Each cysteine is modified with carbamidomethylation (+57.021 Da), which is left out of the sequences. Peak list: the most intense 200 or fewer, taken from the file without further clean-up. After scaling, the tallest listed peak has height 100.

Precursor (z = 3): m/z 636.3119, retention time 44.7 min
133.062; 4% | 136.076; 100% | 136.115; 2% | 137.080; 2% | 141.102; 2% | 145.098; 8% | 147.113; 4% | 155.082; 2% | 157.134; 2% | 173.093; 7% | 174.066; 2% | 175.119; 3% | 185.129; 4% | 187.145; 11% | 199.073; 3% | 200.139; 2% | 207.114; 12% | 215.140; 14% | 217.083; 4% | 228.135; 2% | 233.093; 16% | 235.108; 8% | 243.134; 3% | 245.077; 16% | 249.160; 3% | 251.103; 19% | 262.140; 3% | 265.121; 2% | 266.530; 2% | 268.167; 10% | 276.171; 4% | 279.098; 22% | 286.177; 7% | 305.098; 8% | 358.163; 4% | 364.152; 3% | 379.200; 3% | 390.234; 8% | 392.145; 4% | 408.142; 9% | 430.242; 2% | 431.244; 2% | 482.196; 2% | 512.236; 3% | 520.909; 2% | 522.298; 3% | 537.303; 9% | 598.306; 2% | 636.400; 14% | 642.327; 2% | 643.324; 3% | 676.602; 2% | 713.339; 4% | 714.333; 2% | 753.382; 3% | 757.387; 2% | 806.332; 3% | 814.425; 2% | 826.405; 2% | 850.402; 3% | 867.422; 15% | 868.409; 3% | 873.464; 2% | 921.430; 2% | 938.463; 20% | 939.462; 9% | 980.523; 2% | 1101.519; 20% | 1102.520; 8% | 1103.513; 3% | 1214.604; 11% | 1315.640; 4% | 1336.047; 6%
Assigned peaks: Imm-Y = 136.076; Imm-Y 13C = 137.080; int. AT-CO = 145.098; y1 = 147.113; int. AT-H2O = 155.082; int. LA-CO = 157.134; int. AT = 173.093; int. LA = 185.129; int. TL-CO = 187.145; int. SE-H2O = 199.073; int. YA-CO = 207.114; int. TL = 215.140; int. SE = 217.083; int. YA = 235.108; int. EL = 243.134; int. DE = 245.077; a2 = 251.103; y2 = 262.140; int. LAT-H2O = 268.167; int. FK = 276.171; b2 = 279.098; int. LAT = 286.177; int. DEL = 358.163; int. SEF = 364.152; y3 = 390.234; b3 = 408.142; y4 = 537.303; y6 = 753.382; y7-NH3 = 850.402; y7 = 867.422; y8-NH3 = 921.430; y8 = 938.463; y8 13C = 939.462; y9 = 1101.519; y9 13C = 1102.520; y9 13C2 = 1103.513; y10 = 1214.604; y11 = 1315.640
Peptide call: YDELATLYANSEFKDK (99%)
Share of listed intensity explained: 77%; Bond coverage: 12 of 15; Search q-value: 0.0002; Source protein: Protein disulfide-isomerase (SMACR_00384, A0A8S8ZR77); Position in protein: 395-410; Species: Sordaria macrospora

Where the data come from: Organism of origin: Sordaria macrospora. The sample: genotype: wild type; medium: SWG medium. Cleavage enzyme: trypsin. Acquired on Q Exactive HF with HCD.